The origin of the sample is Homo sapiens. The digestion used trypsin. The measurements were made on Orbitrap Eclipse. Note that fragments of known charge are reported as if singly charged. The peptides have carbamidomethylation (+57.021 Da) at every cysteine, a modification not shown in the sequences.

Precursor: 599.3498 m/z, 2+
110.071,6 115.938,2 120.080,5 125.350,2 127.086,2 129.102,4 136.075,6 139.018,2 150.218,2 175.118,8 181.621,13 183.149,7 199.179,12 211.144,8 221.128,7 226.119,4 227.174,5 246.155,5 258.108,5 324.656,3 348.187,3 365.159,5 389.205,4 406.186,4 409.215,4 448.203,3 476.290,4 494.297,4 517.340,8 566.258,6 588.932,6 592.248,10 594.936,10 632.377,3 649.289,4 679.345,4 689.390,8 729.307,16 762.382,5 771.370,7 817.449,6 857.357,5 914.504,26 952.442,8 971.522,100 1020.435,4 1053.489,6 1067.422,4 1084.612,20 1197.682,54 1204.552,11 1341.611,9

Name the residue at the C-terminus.
Arginine, written R.

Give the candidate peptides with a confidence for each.
ILGPQGN[+0.9840]TIKR
Conf.: very strong

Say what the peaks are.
[(971.522, "y9"), (1197.682, "parent"), (914.504, "y8"), (1084.612, "y10"), (199.179, "a2"), (689.390, "y6"), (175.118, "y1"), (517.340, "y4"), (817.449, "y7"), (227.174, "b2"), (226.119, "int. PQ"), (632.377, "y5")]